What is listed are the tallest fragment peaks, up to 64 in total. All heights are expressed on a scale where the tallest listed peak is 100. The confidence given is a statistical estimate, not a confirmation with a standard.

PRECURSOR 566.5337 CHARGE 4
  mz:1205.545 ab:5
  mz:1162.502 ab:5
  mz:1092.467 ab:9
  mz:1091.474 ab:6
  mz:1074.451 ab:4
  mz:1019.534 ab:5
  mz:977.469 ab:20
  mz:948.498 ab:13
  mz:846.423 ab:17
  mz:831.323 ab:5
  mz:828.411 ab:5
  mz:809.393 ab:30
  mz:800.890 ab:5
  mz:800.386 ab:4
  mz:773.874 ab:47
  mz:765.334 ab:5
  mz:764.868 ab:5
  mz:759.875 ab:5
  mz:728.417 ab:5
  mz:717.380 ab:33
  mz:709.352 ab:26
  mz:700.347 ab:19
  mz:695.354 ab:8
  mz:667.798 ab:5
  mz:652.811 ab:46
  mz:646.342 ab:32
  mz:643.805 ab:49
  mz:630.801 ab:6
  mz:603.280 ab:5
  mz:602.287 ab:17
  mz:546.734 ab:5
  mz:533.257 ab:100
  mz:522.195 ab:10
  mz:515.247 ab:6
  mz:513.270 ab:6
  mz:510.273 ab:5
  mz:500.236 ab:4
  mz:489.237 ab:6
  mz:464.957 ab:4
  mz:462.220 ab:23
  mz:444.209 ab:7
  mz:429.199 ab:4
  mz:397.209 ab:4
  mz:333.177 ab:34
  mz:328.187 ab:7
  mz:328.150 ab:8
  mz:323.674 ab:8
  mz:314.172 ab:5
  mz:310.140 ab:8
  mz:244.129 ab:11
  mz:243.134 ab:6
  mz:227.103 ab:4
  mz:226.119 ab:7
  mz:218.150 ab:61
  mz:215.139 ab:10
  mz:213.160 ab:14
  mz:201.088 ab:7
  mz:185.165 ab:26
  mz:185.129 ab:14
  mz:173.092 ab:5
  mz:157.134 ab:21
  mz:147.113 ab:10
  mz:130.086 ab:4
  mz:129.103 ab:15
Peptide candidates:
* IVDKPGDHDPETLEAIAEN[Deamidated]AK (confident)
Modifications: deamidation on N19
Matched intensity: 87%
From protein: CCA tRNA nucleotidyltransferase 1, mitochondrial (TRNT1, Q96Q11)
Protein positions: 208-228
Precursor neutral mass: 2262.106 Da
Peak identities: 147.113 = y(1), 218.150 = y(2), 333.177 = y(3), 462.220 = y(4), 533.257 = y(5), 646.342 = y(6), 323.674 = y(6)++, 717.380 = y(7), 846.423 = y(8), 603.280 = y(17)+++, 213.160 = b(2), 328.187 = b(3), 977.469 = b(9), 489.237 = b(9)++, 602.287 = b(11)++, 652.811 = b(12)++, 709.352 = b(13)++, 773.874 = b(14)++, 809.393 = b(15)++, 129.103 = y(1)-H2O, 130.086 = y(1)-NH3, 444.209 = y(4)-H2O, 515.247 = y(5)-H2O, 700.347 = y(7)-NH3, 828.411 = y(8)-H2O, 643.805 = b(12)-H2O++, 764.868 = b(14)-H2O++, 800.386 = b(15)-H2O++, 185.165 = a(2), 157.134 = internal AI-CO, 173.092 = internal EA-CO, 185.129 = internal AI, 201.088 = internal EA, 215.139 = internal TL, 227.103 = internal PE, 243.134 = internal LE, 244.129 = internal DK, 310.140 = internal PET-H2O, 314.172 = internal LEA, 328.150 = internal PET, 429.199 = internal IAEN[Deamidated], 522.195 = internal PGDHD, 800.890 = b(15)-H2O++ 13C

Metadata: Taxonomy: Homo sapiens. The digest was prepared with trypsin. Ions fragmented via HCD.